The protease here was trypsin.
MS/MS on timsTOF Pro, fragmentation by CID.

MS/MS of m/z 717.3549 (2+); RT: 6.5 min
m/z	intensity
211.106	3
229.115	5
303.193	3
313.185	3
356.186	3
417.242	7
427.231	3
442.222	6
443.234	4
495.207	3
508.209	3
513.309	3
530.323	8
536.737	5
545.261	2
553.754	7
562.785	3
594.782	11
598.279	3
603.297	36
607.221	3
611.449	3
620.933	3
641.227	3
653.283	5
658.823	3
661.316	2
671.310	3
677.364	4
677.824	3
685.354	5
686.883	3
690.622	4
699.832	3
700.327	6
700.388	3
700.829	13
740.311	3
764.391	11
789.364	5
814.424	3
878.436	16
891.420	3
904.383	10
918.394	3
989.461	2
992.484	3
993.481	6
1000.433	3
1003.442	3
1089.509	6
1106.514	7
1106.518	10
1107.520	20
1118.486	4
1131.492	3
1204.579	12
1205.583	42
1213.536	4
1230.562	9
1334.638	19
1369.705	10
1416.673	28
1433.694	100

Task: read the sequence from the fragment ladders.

For precursor m/z 717.3549 and charge 2+: neutral mass 1432.695 Da.

y series | from C-terminus | start H2O + H+ (19.018):
y 417.242: +398.224 = a gap (residues unknown)
y 530.323: +113.081 = L/I
y 677.364: +147.041 = M(+15.99)
y 764.391: +87.027 = S
y 878.436: +114.045 = N
y 992.484: +114.048 = N
y 1106.518: +114.034 = N
y 1205.583: +99.065 = V
y 1334.638: +129.055 = E
MH+ minus the last y ion: 99.06 = V

b series, read from the N-terminus, starting from a proton (1.007):
b2 229.115: +228.108 = tentatively D + L/I, or E + V, or M + P, order unknown
b4 442.222: +213.107 = tentatively G + R, or N + V, order unknown
b 904.383: +462.161 = a gap (residues unknown)
b 1131.492: +227.109 = tentatively L/I + N, or Q + V, order unknown
b 1230.562: +99.070 = V
How far from the last b ion to MH+ minus water? 185.13 = tentatively G + K, order unknown

Joining the ladders at b 1131.492 and y 417.242: 114.02 = N

These steps get as far as VEVNNNSM[+15.9949]LNV[gap 185.13], leaving the gaps open. L is written for L/I.

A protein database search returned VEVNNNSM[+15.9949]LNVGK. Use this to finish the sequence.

The gap of 185.13 is GK, calculated 185.116.
Peptide mass: 1432.698 Da (calculated).

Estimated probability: 99%
Ions assigned: [(211.11, "b2-18"), (229.12, "b2"), (417.24, "y4"), (442.22, "b4"), (513.31, "y5-17"), (530.32, "y5"), (545.26, "y10-17^2"), (553.75, "y10^2"), (594.78, "y11-17^2"), (603.30, "y11^2"), (653.28, "b6-17"), (658.82, "y12-18^2"), (677.36, "y6"), (685.35, "p-64^2"), (700.39, "y7-64"), (740.31, "b7-17"), (764.39, "y7"), (878.44, "y8"), (904.38, "b8"), (992.48, "y9"), (1000.43, "b9-17"), (1089.51, "y10-17"), (1106.52, "y10"), (1131.49, "b10"), (1205.58, "y11"), (1213.54, "b11-17"), (1230.56, "b11"), (1334.64, "y12"), (1433.69, "p")]